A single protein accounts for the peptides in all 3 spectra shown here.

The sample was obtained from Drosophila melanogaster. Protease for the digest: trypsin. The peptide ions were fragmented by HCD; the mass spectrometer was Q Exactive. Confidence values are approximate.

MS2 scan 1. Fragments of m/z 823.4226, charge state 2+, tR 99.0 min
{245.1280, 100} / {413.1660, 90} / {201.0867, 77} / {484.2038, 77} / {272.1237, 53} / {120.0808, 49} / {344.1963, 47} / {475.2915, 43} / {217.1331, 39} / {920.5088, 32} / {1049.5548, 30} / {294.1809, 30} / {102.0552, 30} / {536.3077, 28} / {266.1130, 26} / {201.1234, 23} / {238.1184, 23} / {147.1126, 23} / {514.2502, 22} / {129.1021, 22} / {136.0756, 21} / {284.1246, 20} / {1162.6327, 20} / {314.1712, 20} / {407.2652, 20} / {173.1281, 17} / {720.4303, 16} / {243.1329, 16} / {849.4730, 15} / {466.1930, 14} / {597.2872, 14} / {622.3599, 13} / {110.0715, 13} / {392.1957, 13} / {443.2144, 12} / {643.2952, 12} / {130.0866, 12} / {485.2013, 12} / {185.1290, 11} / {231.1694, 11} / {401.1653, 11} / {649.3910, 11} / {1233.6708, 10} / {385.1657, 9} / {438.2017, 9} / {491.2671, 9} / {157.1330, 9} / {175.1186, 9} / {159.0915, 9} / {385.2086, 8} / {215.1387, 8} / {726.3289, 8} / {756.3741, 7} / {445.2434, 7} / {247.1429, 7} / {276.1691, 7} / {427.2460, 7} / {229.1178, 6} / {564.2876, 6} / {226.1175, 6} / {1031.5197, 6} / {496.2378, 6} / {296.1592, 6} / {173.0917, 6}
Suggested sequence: (pyro)-QTAEALEAEAIEIFK [0.99]
What each peak is:
{245.1280, 100} [none] / {413.1660, 90} [b4] / {201.0867, 77} [AE internal] / {484.2038, 77} [b5] / {272.1237, 53} [AEA internal] / {120.0808, 49} [imm(F)] / {344.1963, 47} [none] / {475.2915, 43} [none] / {217.1331, 39} [none] / {920.5088, 32} [y8] / {1049.5548, 30} [y9] / {294.1809, 30} [y2] / {102.0552, 30} [imm(E)] / {536.3077, 28} [y4] / {266.1130, 26} [b3-H2O] / {201.1234, 23} [none] / {238.1184, 23} [none] / {147.1126, 23} [y1] / {514.2502, 22} [none] / {129.1021, 22} [y1-H2O] / {136.0756, 21} [none] / {284.1246, 20} [b3] / {1162.6327, 20} [y10] / {314.1712, 20} [EAL internal] / {407.2652, 20} [y3] / {173.1281, 17} [none] / {720.4303, 16} [y6] / {243.1329, 16} [LE internal] / {849.4730, 15} [y7] / {466.1930, 14} [b5-H2O] / {597.2872, 14} [b6] / {622.3599, 13} [none] / {110.0715, 13} [none] / {392.1957, 13} [none] / {443.2144, 12} [EALE internal] / {643.2952, 12} [none] / {130.0866, 12} [y1-NH3] / {485.2013, 12} [none] / {185.1290, 11} [AL internal] / {231.1694, 11} [none] / {401.1653, 11} [EAEA internal] / {649.3910, 11} [y5] / {1233.6708, 10} [y11] / {385.1657, 9} [none] / {438.2017, 9} [none] / {491.2671, 9} [none] / {157.1330, 9} [AL-CO internal] / {175.1186, 9} [none] / {159.0915, 9} [none] / {385.2086, 8} [AEAL internal] / {215.1387, 8} [LE-CO internal] / {726.3289, 8} [b7] / {756.3741, 7} [none] / {445.2434, 7} [none] / {247.1429, 7} [none] / {276.1691, 7} [y2-H2O] / {427.2460, 7} [none] / {229.1178, 6} [none] / {564.2876, 6} [none] / {226.1175, 6} [none] / {1031.5197, 6} [none] / {496.2378, 6} [none] / {296.1592, 6} [EAL-H2O internal] / {173.0917, 6} [TA internal]

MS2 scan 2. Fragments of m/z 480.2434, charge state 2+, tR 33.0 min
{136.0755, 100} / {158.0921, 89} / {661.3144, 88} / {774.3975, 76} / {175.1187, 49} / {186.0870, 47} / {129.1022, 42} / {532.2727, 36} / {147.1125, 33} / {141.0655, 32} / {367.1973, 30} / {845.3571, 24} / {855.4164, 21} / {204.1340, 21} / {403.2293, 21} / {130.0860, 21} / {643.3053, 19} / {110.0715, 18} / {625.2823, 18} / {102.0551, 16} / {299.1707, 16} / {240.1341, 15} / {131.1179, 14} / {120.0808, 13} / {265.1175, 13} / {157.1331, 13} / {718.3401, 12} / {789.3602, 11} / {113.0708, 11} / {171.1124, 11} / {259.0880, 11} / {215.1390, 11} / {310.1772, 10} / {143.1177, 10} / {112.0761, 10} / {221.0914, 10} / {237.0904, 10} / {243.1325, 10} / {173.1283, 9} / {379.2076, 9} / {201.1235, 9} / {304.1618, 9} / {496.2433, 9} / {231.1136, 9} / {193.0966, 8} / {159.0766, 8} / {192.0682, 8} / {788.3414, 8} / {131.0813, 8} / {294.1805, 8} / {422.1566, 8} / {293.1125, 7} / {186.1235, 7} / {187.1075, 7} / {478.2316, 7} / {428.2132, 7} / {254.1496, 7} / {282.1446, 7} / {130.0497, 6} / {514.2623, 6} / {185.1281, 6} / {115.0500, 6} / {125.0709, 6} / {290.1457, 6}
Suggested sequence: NALEEVER [0.99]
What each peak is:
{136.0755, 100} [none] / {158.0921, 89} [a2] / {661.3144, 88} [y5] / {774.3975, 76} [y6] / {175.1187, 49} [y1] / {186.0870, 47} [b2] / {129.1022, 42} [none] / {532.2727, 36} [y4] / {147.1125, 33} [none] / {141.0655, 32} [none] / {367.1973, 30} [none] / {845.3571, 24} [none] / {855.4164, 21} [none] / {204.1340, 21} [none] / {403.2293, 21} [y3] / {130.0860, 21} [none] / {643.3053, 19} [y5-H2O] / {110.0715, 18} [none] / {625.2823, 18} [none] / {102.0551, 16} [imm(E)] / {299.1707, 16} [b3] / {240.1341, 15} [none] / {131.1179, 14} [none] / {120.0808, 13} [none] / {265.1175, 13} [none] / {157.1331, 13} [none] / {718.3401, 12} [none] / {789.3602, 11} [none] / {113.0708, 11} [none] / {171.1124, 11} [none] / {259.0880, 11} [none] / {215.1390, 11} [none] / {310.1772, 10} [none] / {143.1177, 10} [none] / {112.0761, 10} [none] / {221.0914, 10} [none] / {237.0904, 10} [none] / {243.1325, 10} [none] / {173.1283, 9} [none] / {379.2076, 9} [none] / {201.1235, 9} [none] / {304.1618, 9} [y2] / {496.2433, 9} [none] / {231.1136, 9} [none] / {193.0966, 8} [none] / {159.0766, 8} [none] / {192.0682, 8} [none] / {788.3414, 8} [none] / {131.0813, 8} [none] / {294.1805, 8} [none] / {422.1566, 8} [none] / {293.1125, 7} [none] / {186.1235, 7} [none] / {187.1075, 7} [none] / {478.2316, 7} [none] / {428.2132, 7} [b4] / {254.1496, 7} [none] / {282.1446, 7} [b3-NH3] / {130.0497, 6} [none] / {514.2623, 6} [y4-H2O] / {185.1281, 6} [none] / {115.0500, 6} [none] / {125.0709, 6} [none] / {290.1457, 6} [none]

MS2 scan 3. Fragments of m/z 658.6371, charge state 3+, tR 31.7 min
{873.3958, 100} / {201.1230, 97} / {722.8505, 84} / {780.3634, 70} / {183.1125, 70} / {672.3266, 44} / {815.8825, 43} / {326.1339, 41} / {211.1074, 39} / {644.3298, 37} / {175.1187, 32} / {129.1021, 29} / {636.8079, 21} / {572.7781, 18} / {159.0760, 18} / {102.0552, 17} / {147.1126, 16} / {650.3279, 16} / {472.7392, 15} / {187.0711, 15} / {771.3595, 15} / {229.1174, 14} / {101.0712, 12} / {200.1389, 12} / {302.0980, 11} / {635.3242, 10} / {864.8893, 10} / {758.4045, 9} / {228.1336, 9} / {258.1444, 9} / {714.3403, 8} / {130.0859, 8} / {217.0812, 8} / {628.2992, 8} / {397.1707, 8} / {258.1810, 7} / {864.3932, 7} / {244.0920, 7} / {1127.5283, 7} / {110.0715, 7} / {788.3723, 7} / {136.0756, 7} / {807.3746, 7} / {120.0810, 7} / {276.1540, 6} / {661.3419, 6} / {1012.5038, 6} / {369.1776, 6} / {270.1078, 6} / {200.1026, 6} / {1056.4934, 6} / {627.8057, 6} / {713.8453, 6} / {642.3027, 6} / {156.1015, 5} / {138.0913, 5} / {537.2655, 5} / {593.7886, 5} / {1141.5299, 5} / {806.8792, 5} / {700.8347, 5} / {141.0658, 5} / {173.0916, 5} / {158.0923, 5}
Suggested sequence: EVDADTAQAEREPQQMR [0.99]
What each peak is:
{873.3958, 100} [y15++] / {201.1230, 97} [a2] / {722.8505, 84} [y12++] / {780.3634, 70} [y13++] / {183.1125, 70} [none] / {672.3266, 44} [y11++] / {815.8825, 43} [y14++] / {326.1339, 41} [b3-H2O] / {211.1074, 39} [b2-H2O] / {644.3298, 37} [none] / {175.1187, 32} [y1] / {129.1021, 29} [none] / {636.8079, 21} [y10++] / {572.7781, 18} [y9++] / {159.0760, 18} [DA-CO internal] / {102.0552, 17} [a1] / {147.1126, 16} [none] / {650.3279, 16} [none] / {472.7392, 15} [y7++] / {187.0711, 15} [DA internal] / {771.3595, 15} [none] / {229.1174, 14} [b2] / {101.0712, 12} [imm(Q)] / {200.1389, 12} [none] / {302.0980, 11} [DAD internal] / {635.3242, 10} [none] / {864.8893, 10} [y15-NH3++] / {758.4045, 9} [none] / {228.1336, 9} [none] / {258.1444, 9} [none] / {714.3403, 8} [y12-NH3++] / {130.0859, 8} [none] / {217.0812, 8} [DT internal] / {628.2992, 8} [y10-NH3++] / {397.1707, 8} [b4-H2O] / {258.1810, 7} [none] / {864.3932, 7} [y15-H2O++] / {244.0920, 7} [none] / {1127.5283, 7} [y9-NH3] / {110.0715, 7} [none] / {788.3723, 7} [y6] / {136.0756, 7} [none] / {807.3746, 7} [y14-NH3++] / {120.0810, 7} [none] / {276.1540, 6} [none] / {661.3419, 6} [none] / {1012.5038, 6} [none] / {369.1776, 6} [none] / {270.1078, 6} [none] / {200.1026, 6} [AQ internal] / {1056.4934, 6} [y8-NH3] / {627.8057, 6} [y10-H2O++] / {713.8453, 6} [y12-H2O++] / {642.3027, 6} [y5-NH3] / {156.1015, 5} [none] / {138.0913, 5} [none] / {537.2655, 5} [y8++] / {593.7886, 5} [none] / {1141.5299, 5} [none] / {806.8792, 5} [y14-H2O++] / {700.8347, 5} [none] / {141.0658, 5} [none] / {173.0916, 5} [TA internal] / {158.0923, 5} [y1-NH3]

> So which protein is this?
Glucosidase 2 subunit beta (GCS2beta, Q9VJD1).

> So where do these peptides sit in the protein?
QTAEALEAEAIEIFK (195-209), EVDADTAQAEREPQQMR (214-230), NALEEVER (396-403).

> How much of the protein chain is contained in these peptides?
The peptides include 40 of the 548 residues of the protein (7%).